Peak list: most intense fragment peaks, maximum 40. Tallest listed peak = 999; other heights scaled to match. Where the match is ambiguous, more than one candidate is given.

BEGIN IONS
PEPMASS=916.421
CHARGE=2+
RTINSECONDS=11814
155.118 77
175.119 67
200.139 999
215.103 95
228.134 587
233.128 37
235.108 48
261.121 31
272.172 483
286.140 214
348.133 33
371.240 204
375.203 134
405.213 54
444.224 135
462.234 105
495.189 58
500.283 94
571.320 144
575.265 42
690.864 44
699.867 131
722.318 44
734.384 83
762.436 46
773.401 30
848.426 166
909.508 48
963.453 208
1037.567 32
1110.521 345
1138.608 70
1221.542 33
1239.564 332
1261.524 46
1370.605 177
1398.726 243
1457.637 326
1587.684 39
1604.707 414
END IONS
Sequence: (+57.02)-GIFSMEFDNYAEVPR
Confidence: 0.70
Measured neutral mass: 1830.827 Da
Identified fragments:
y1 +R	175.12
y2 +P	272.17
y3 +V	371.24
y4 +E	500.28
y5 +A	571.32
y6 +Y	734.38
y7 +N	848.43
y8 +D	963.45
y9 +F	1110.52
y10 +E	1239.56
y11 +M	1370.61
y12 +S	1457.64
y13 +F	1604.71
b2 +(+57.02)-GI	228.13
b3 +F	375.20
b4 +S	462.23
b6 +ME	722.32
b10	1261.52
y13-NH3	1587.68
b4-H2O	444.22
b5-H2O	575.27
a2	200.14
internal FS	235.11
internal FSME	495.19

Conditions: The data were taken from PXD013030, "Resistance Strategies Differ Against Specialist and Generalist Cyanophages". Sample conditions: organism: Synechococcus; treatment: cyanophage infection. The peptides come from proteins digested with trypsin. Note that the data were acquired on Q Exactive with HCD fragmentation.